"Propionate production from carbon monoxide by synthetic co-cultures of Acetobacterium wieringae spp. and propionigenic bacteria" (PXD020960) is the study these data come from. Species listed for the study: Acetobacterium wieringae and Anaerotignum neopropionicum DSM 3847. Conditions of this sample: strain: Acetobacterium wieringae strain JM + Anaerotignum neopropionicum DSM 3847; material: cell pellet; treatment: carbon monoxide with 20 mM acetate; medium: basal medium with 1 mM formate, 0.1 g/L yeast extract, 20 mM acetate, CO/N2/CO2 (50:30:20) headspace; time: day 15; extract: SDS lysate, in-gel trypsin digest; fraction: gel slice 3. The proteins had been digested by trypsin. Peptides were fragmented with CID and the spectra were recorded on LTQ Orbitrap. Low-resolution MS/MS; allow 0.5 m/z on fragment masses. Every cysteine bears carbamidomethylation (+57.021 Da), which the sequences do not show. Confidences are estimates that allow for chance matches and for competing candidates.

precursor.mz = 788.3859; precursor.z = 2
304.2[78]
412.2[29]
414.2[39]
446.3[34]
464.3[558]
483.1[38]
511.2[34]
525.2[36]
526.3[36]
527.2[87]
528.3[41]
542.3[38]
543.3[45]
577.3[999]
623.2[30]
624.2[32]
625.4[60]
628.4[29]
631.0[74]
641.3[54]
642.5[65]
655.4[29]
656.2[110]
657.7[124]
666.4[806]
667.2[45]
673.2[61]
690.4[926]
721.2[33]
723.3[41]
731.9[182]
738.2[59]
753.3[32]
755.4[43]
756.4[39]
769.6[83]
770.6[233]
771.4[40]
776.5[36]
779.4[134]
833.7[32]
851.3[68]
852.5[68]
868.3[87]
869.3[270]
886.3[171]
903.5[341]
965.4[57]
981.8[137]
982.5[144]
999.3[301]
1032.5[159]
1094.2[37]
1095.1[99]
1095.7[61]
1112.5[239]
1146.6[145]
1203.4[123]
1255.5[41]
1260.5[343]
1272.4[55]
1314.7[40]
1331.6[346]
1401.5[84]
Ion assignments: 577.3 is y4 | 690.4 is y5 | 666.4 is y12++ | 464.3 is y3 | 1331.6 is y12 | 1260.5 is y11 | 903.5 is y7 | 999.3 is b10 | 869.3 is b9-NH3 | 1112.5 is b11 | 731.9 is y13++ | 886.3 is b9 | 1032.5 is y8 | 1146.6 is y9 | 982.5 is b10-NH3 | 779.4 is p-H2O++ | 1203.4 is y10 | 656.2 is b7-NH3 | 527.2 is b6-NH3 | 868.3 is b9-H2O | 1401.5 is b13 | 304.2 is y2 | 631.0 is y11++ | 1272.4 is b12 | 528.3 is b6-NH3 isotope | 1255.5 is b12-NH3 | 526.3 is b6-H2O | 446.3 is y3-H2O | 655.4 is b7-H2O | 412.2 is b5-H2O
Sequence: IMAGGNENVILCER
Estimated probability: 99%
Theoretical neutral mass: 1574.7545 Da
Backbone bonds with an ion: 12 of 13
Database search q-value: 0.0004
Source protein: Phospho-2-dehydro-3-deoxyheptonate aldolase (aroF, A0A136WFW4)
Location: 223-236
Termini: one end was not made by the enzyme
Residues the ladder does not order: N8-V9